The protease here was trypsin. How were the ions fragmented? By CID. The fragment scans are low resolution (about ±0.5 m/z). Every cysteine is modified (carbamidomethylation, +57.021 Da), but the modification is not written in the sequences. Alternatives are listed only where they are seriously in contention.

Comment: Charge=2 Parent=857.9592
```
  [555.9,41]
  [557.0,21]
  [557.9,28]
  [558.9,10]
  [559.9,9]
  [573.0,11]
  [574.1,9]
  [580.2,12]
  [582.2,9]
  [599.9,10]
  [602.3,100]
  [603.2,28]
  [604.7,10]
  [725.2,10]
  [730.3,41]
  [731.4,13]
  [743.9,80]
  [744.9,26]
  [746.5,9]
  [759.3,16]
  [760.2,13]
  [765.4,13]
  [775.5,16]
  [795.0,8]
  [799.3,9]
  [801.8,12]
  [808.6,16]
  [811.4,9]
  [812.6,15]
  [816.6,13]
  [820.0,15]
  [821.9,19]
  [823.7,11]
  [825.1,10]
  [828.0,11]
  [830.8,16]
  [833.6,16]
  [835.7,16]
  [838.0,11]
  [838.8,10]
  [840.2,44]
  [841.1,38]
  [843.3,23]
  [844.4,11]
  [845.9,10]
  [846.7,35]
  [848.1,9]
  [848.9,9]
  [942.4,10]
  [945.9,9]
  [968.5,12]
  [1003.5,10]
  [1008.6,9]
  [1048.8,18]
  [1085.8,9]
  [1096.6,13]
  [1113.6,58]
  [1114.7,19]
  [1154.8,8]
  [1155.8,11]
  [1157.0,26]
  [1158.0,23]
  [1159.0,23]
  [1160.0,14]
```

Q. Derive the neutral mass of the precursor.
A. 1713.904 Da; that is (m/z − 1.00728) times 2.

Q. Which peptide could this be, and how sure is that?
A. LLLFDGNVLQPNESR - 99%

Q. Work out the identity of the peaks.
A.
* 730.3 = y_6
* 843.3 = y_7
* 942.4 = y_8
* 968.5 = b_9-17
* 602.3 = y_5 or b_5
* 1113.6 = y_10 or b_10
* 731.4 = y_6 M+1
* 844.4 = y_7 M+1

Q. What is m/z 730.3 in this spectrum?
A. m/z 730.3 is labelled y_6, which refers to the last 6 residues (QPNESR), charge 1+.

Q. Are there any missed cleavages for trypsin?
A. It has none.